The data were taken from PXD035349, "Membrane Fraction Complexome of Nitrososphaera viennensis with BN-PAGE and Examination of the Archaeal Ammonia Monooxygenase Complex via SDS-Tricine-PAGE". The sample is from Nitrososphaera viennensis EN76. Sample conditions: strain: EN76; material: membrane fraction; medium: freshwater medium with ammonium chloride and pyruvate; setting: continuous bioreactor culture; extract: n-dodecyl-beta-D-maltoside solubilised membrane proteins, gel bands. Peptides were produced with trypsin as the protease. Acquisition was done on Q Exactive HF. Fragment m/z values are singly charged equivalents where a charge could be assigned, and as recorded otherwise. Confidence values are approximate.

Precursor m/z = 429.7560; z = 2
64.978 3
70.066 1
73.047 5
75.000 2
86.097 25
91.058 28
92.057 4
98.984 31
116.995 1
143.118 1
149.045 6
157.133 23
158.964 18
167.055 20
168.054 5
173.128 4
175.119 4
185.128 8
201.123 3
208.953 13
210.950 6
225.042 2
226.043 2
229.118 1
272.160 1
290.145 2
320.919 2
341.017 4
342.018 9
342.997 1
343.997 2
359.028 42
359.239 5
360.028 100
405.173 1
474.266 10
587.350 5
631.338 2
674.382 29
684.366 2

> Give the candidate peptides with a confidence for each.
#1 ALSIDALR (confidence 99%)

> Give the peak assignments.
175.119 (y1); 359.239 (y3); 474.266 (y4); 587.350 (y5); 674.382 (y6); 185.128 (b2); 272.160 (b3); 157.133 (a2); 86.097 (immonium L/I)

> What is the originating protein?
ABC efflux transporter, FtsX-domain permease protein (NVIE_028560, A0A060HPR4), residues 8 to 15.

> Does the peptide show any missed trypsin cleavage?
None present.